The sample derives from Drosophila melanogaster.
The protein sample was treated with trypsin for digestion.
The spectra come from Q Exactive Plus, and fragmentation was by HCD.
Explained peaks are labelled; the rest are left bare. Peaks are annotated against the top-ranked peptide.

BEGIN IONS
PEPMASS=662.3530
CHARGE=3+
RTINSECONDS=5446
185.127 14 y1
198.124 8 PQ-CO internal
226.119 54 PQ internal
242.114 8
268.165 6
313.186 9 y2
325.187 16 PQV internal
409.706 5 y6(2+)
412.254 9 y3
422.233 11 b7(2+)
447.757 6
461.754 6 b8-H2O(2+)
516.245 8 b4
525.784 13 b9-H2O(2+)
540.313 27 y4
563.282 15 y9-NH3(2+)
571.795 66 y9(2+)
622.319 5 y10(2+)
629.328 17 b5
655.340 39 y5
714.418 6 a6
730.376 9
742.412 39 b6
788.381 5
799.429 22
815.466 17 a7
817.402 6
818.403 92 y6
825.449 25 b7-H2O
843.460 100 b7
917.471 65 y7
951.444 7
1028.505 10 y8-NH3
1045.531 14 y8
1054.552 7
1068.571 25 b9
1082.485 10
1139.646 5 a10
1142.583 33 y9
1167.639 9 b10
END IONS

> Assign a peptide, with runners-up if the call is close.
GR[Label:13C(6)15N(4)]YELLTPQVYDQVQR[Label:13C(6)15N(4)]
Assignment confidence: 0.99

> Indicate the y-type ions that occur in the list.
y1, y2, y3, y4, y5, y6, y7, y8, y9 and y10.

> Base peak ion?
The ion observed at m/z 843.460 is b7. It represents the first 7 residues (GRYELLT), charge 1+.

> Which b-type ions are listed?
b4, b5, b6, b7, b9 and b10.

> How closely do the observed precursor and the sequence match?
The error is +4.6 ppm relative to the theoretical m/z of 662.3500.